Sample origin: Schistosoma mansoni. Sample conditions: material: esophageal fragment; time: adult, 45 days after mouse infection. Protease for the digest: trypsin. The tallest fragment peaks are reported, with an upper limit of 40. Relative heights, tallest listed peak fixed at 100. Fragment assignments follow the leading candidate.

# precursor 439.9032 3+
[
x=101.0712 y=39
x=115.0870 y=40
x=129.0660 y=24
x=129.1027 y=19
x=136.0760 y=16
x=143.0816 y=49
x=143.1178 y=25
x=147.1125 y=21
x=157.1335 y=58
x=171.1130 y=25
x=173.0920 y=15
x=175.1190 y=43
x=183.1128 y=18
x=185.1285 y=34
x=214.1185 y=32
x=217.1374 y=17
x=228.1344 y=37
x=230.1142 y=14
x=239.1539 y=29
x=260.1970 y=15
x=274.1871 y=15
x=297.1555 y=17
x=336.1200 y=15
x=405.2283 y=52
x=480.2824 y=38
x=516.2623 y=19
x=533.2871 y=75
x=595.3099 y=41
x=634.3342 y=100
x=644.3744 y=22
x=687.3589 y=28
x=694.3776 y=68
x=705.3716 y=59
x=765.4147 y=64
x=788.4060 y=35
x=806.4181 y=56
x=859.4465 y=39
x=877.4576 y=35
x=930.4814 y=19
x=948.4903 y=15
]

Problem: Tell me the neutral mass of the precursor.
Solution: The neutral mass is 1316.688 Da, from (m/z − 1.00728) × 3.

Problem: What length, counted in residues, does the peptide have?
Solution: Length: 14 residues.

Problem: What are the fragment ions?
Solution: 175.12 is y_1 +R | 274.19 is y_2 +V | 405.23 is y_3 +M | 533.29 is y_4 +Q | 634.33 is y_5 +T | 705.37 is y_6 +A | 806.42 is y_7 +T | 877.46 is y_8 +A | 948.49 is y_9 +A | 129.07 is b_2 +GA | 228.13 is b_3 +V | 516.26 is y_4-NH3 | 687.36 is y_6-H2O | 788.41 is y_7-H2O | 859.45 is y_8-H2O | 930.48 is y_9-H2O | 101.07 is a_2 | 115.09 is internal AA-CO | 143.08 is internal AA | 143.12 is internal AV-CO | 171.11 is internal AV | 173.09 is internal AT | 214.12 is internal AAA | 230.11 is internal TQ

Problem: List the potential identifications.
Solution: {"GAVAAAATATQMVR": 0.99}